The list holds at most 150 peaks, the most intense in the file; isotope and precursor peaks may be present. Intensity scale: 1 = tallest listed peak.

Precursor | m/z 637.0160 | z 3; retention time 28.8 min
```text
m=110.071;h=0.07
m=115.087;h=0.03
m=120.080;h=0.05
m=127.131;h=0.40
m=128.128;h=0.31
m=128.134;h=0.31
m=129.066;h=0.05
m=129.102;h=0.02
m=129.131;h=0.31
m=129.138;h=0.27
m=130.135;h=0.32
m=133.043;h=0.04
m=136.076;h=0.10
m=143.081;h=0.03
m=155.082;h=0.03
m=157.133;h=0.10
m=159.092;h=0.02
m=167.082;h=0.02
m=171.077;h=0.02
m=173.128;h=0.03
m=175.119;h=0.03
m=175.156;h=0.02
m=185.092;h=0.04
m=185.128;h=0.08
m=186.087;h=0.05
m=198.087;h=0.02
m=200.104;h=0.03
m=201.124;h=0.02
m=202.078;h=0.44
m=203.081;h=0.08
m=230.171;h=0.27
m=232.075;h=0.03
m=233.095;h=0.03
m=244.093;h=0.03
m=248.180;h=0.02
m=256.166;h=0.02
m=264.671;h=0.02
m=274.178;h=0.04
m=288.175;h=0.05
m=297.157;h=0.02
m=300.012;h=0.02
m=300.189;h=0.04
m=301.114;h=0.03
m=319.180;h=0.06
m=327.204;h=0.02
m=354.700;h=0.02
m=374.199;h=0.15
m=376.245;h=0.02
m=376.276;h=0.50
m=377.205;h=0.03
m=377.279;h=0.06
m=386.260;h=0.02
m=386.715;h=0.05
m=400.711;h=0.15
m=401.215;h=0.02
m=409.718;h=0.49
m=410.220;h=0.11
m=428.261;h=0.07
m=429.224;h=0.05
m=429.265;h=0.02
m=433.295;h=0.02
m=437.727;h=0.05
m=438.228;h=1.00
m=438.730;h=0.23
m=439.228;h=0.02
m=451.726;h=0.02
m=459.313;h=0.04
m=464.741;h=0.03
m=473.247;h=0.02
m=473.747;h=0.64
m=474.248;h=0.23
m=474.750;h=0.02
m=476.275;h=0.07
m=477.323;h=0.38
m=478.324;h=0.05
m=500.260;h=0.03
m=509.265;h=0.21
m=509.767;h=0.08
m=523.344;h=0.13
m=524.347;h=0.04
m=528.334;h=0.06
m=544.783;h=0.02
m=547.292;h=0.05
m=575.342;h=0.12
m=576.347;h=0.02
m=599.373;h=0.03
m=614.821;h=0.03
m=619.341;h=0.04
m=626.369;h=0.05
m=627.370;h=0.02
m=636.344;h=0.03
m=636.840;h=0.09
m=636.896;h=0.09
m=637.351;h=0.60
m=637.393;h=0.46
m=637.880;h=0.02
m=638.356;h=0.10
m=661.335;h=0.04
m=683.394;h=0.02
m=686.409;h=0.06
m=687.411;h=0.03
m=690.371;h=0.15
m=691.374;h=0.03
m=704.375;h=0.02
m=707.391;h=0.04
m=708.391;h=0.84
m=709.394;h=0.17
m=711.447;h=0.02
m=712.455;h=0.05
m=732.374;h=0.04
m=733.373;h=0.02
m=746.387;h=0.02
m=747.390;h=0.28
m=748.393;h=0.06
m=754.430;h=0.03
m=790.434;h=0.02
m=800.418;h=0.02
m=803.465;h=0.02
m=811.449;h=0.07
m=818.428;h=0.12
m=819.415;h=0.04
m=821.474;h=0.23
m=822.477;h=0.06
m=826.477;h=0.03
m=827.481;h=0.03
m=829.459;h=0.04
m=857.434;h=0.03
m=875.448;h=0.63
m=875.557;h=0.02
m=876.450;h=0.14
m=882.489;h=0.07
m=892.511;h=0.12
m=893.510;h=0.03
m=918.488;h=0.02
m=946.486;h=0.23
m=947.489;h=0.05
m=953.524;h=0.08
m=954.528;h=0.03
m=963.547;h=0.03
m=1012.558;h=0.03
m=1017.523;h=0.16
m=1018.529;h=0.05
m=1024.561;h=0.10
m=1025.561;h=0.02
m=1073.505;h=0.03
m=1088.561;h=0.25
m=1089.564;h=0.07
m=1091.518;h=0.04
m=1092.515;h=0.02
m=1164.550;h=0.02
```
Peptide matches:
1. [TMT6plex]-M[Oxidation]VVN[Deamidated]GAGAAAIAC[Carbamidomethyl]TK[TMT6plex]	99%
Modifications: a TMT 6/10/11-plex tag on the N-terminus, oxidation on M1, deamidation on N4, carbamidomethylation on C13 and a TMT 6/10/11-plex tag on K15
Elemental formula: C75[13C]8H143N19[15N]2O25S2
Calculated monoisotopic mass: 1908.0215 Da
Share of listed intensity explained: 53%
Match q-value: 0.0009
Measured neutral mass: 1908.026 Da
Fragment assignments: {"115.087": "int(AA-CO)", "127.131": "reporter ion", "128.128": "reporter ion", "128.134": "reporter ion", "129.066": "int(GA)", "129.131": "reporter ion", "129.138": "reporter ion", "130.135": "reporter ion", "133.043": "imm. C(cam)", "143.081": "int(AA)", "157.133": "int(AI-CO)", "185.128": "int(AI)", "186.087": "int(GAG)", "200.104": "int(AGA)", "230.171": "whole tag", "232.075": "int(AC[Carbamidomethyl])", "244.093": "int(N[Deamidated]GA)", "256.166": "int(AAI)", "301.114": "int(N[Deamidated]GAG)", "319.180": "y3 2+", "327.204": "int(AAAI)", "354.700": "y4 2+", "376.276": "y1", "377.205": "b1", "377.279": "y1 isotope", "459.313": "y2-H2O", "476.275": "b2", "477.323": "y2", "478.324": "y2 isotope", "575.342": "b3", "576.347": "b3 isotope", "619.341": "y3-H2O", "626.369": "b4-CH4SO", "627.370": "b4-CH4SO isotope", "683.394": "b5-CH4SO", "690.371": "b4", "691.374": "b4 isotope", "708.391": "y4", "709.394": "y4 isotope", "747.390": "b5", "748.393": "b5 isotope", "754.430": "b6-CH4SO", "790.434": "a6", "800.418": "b6-H2O", "803.465": "y5-H2O", "811.449": "b7-CH4SO", "818.428": "b6", "821.474": "y5", "822.477": "y5 isotope", "857.434": "b7-H2O", "875.448": "b7", "876.450": "b7 isotope", "882.489": "b8-CH4SO", "892.511": "y6", "893.510": "y6 isotope", "918.488": "a8", "946.486": "b8", "947.489": "b8 isotope", "953.524": "b9-CH4SO", "954.528": "b9-CH4SO isotope", "963.547": "y7", "1017.523": "b9", "1018.529": "b9 isotope", "1024.561": "b10-CH4SO", "1025.561": "b10-CH4SO isotope", "1088.561": "b10", "1089.564": "b10 isotope"}

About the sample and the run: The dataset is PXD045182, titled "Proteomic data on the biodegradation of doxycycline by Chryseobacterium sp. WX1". Sample from Chryseobacterium sp. P567. A doxycycline-degrading bacterium, Chryseobacterium sp. WX1, was studied to understand the molecular basis of doxycycline degradation. Cells were grown in triplicate in degradation medium with or without doxycycline (50 mg/L) for 24 h, and proteomes were compared by TMT-labelled quantitative proteomics, with the pooled TMT sample fractionated into 14 runs. Experimental condition: strain: WX1; material: cells; time: 24 h; medium: doxycycline degradation medium. The digest was prepared with trypsin. For these measurements the instrument was Orbitrap Exploris 480 and fragmentation was done by HCD.